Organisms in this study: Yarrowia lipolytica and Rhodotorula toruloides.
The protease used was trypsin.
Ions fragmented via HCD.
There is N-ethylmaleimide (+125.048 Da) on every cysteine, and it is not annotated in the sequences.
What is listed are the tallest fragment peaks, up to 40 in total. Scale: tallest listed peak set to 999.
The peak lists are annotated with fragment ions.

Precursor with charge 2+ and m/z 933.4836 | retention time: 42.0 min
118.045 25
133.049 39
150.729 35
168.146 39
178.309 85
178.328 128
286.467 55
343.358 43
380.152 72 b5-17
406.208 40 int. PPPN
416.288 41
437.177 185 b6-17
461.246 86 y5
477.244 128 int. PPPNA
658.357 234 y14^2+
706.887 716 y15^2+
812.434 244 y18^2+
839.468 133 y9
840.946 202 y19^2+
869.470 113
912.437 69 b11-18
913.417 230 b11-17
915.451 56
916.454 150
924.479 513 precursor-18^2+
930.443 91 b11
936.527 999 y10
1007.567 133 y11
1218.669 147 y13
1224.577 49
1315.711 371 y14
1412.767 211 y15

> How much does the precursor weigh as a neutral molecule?
Using (m/z − 1.00728) × 2, the mass is 1864.953 Da.

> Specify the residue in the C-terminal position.
R, that is, arginine.

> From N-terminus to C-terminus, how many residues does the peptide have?
It has 21 residues.

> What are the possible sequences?
QGGPGGPPPNAPPPALSGAAR
Certainty: 99%
Other candidates: none close